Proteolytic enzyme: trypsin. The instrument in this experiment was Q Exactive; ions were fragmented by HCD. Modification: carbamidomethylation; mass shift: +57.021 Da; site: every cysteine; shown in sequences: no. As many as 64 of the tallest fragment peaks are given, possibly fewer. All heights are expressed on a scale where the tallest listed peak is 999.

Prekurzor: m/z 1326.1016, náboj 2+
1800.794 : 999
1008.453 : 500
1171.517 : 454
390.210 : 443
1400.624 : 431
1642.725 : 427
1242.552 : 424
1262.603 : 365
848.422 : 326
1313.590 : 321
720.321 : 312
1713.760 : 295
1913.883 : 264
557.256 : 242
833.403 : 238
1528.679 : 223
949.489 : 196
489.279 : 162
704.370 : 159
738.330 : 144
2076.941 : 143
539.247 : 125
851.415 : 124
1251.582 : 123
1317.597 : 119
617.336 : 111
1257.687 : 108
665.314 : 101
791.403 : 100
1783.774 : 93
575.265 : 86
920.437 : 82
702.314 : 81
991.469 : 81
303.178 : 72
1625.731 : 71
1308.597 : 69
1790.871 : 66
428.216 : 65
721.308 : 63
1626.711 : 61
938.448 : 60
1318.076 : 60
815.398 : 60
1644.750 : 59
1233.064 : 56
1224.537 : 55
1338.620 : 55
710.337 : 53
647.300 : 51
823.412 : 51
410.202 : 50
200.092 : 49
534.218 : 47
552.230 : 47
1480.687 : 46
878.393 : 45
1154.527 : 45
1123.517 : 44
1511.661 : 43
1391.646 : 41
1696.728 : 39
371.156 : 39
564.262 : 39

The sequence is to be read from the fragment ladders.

The precursor m/z of 1326.1016 at charge 2+ translates to a neutral mass of 2650.189 Da.

From the C-terminus, the y series, with water plus one proton (19.018) as its origin:
y2 303.178: +284.160 = maybe Q + R; order not shown
y3 390.210: +87.032 = S
y4 489.279: +99.069 = V
y5 617.336: +128.057 = Q
y6 704.370: +87.034 = S
y7 791.403: +87.033 = S
y8 848.422: +57.019 = G
y9 1008.453: +160.031 = C(+57.02)
y10 1171.517: +163.064 = Y
y11 1242.552: +71.035 = A
y12 1313.590: +71.038 = A
y13 1400.624: +87.034 = S
y14 1528.679: +128.055 = Q
y15 1642.725: +114.046 = N
y16 1713.760: +71.035 = A
y17 1800.794: +87.034 = S
y18 1913.883: +113.089 = L/I
y19 2076.941: +163.058 = Y
Final y -> MH+: 574.25 = an unresolved gap

b ions, from the N-terminus, starting at a proton (1.007):
b? 575.265: +574.258 = an unresolved gap
b? 738.330: +163.065 = Y
b? 851.415: +113.085 = L/I
b? 938.448: +87.033 = S
b? 1123.517: +185.069 = maybe A + N, or G + Q; order not shown
b? 1251.582: +128.065 = Q
b? 1338.620: +87.038 = S
b? 1480.687: +142.067 = maybe A + A

Combined: {574.258}YLSANQSAAYCGSSQVS{284.160}. These steps give only the mass of each gap. Each L may be isoleucine.

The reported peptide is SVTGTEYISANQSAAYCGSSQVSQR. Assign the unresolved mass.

- SVTGTE: calculated 574.260, observed 574.258
- QR: calculated 284.160, observed 284.160
Its calculated mass is 2650.193 Da, and the precursor gives 2650.189.

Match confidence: 99%
Marked peaks:
y2 +QR	303.178
y3 +S	390.210
y4 +V	489.279
y5 +Q	617.336
y6 +S	704.370
y7 +S	791.403
y8 +G	848.422
y9 +C	1008.453
y10 +Y	1171.517
y11 +A	1242.552
y12 +A	1313.590
y13 +S	1400.624
y14 +Q	1528.679
y15 +N	1642.725
y16 +A	1713.760
y17 +S	1800.794
y18 +I	1913.883
y19 +Y	2076.941
y23²⁺	1233.064
b6	575.265
b7 +Y	738.330
b8 +I	851.415
b9 +S	938.448
b11 +AN	1123.517
b12 +Q	1251.582
b13 +S	1338.620
b15 +AA	1480.687
y11-H2O	1224.537
y14-NH3	1511.661
y16-NH3	1696.728
y17-NH3	1783.774
b5-H2O	428.216
b6-H2O	557.256
b7-H2O	720.321
b8-H2O	833.403
b9-H2O	920.437
b10-H2O	991.469
b14-H2O	1391.646
b16-H2O	1625.731
a7	710.337
precursor-NH3²⁺	1317.597